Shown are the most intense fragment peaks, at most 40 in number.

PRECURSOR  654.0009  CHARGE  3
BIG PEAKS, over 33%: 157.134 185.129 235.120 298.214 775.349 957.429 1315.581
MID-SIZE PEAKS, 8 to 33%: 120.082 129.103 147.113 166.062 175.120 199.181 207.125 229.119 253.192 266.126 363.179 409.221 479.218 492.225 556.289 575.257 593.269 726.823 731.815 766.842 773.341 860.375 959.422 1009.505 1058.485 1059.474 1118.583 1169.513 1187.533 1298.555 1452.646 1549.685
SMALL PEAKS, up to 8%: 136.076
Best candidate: LALLPHQETPSGC[+57.0215]FFSR
How sure: firm, 99%
Share of listed intensity explained: 80%; Cleavages seen: 12 of 16; Neutral mass: 1958.981 Da; Stretches of unproven order: L1-A2, Q7-E8, G12-C13, F15-S16
Fragment matches:
immonium F	120.08
a2	157.13
y1	175.12
b2	185.13
int. PH-CO	207.13
int. PH	235.12
int. HQ	266.13
b3	298.21
int. PHQ	363.18
y3	409.22
y8++	479.22
int. PHQE	492.23
y4	556.29
int. PHQET	593.27
y12++	726.82
y13-NH3++	766.84
y6	773.34
y13++	775.35
y7	860.38
y8	957.43
y9	1058.49
y10-H2O	1169.51
y11-NH3	1298.56
y11	1315.58
y12	1452.65
y13	1549.69

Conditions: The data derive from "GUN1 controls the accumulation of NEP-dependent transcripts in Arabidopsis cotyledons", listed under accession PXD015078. Source organism: Arabidopsis thaliana. Experimental condition: strain: Col-0; genotype: wild type; material: seedlings (cotyledons); treatment: lincomycin; time: 6 days after sowing; extract: soluble protein fraction. Digestion: trypsin. Instrument | Q Exactive.